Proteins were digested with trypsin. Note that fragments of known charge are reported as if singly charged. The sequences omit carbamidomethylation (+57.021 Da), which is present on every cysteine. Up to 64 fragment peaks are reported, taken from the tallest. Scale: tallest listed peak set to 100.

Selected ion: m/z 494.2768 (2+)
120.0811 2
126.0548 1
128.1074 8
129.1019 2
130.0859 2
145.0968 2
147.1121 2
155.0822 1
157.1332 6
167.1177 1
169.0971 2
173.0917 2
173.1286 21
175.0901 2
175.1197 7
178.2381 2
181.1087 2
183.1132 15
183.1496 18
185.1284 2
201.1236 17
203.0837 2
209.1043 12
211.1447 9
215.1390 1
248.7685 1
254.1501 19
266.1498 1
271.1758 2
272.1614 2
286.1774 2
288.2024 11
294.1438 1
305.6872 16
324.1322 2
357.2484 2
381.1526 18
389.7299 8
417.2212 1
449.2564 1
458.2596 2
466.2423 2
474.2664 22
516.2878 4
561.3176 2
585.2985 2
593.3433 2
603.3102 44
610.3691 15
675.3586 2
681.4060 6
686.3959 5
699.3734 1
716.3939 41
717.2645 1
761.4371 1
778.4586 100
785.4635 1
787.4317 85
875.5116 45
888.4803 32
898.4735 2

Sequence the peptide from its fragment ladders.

For the precursor at m/z 494.2768 in charge state 2+, the neutral mass is 986.539 Da.

We read the y series from the C-terminus, starting from water plus a proton (19.018):
y1 175.1197: +156.1019 = R
y2 288.2024: +113.0827 = L/I
y 474.2664: +186.0640 = possibly W, or A + D, or E + G (order not shown)
y 603.3102: +129.0438 = E
y 716.3939: +113.0837 = L/I
y 787.4317: +71.0378 = A
y 888.4803: +101.0486 = T
Whole peptide (MH+) minus the last y ion: 99.07 = V

b ladder (N-terminus first), start = proton (1.007):
b2 201.1236: +200.1163 = possibly L/I + S, or T + V (order not shown)
b3 272.1614: +71.0378 = A

Result: VTALE[gap 186.0640]LR, incomplete where a mass is shown. Each L may be isoleucine.

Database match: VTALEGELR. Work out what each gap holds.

GE weighs 186.064, for the gap of 186.0640.
The whole peptide comes to 986.540 Da, against 986.539 measured.

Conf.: 0.99
Fragment ions:
m/z 787.4317: y7
m/z 603.3102: y5
m/z 716.3939: y6
m/z 888.4803: y8
m/z 474.2664: y4
m/z 173.1286: a2
m/z 254.1501: b3-H2O
m/z 201.1236: b2
m/z 183.1132: b2-H2O
m/z 288.2024: y2
m/z 175.1197: y1
m/z 157.1332: int(AL-CO)
m/z 173.0917: int(TA)
m/z 585.2985: y5-H2O
m/z 145.0968: int(TA-CO)
m/z 185.1284: int(AL)
m/z 271.1758: y2-NH3
m/z 286.1774: int(TAL)
m/z 272.1614: b3
m/z 699.3734: y6-NH3
m/z 155.0822: int(TA-H2O)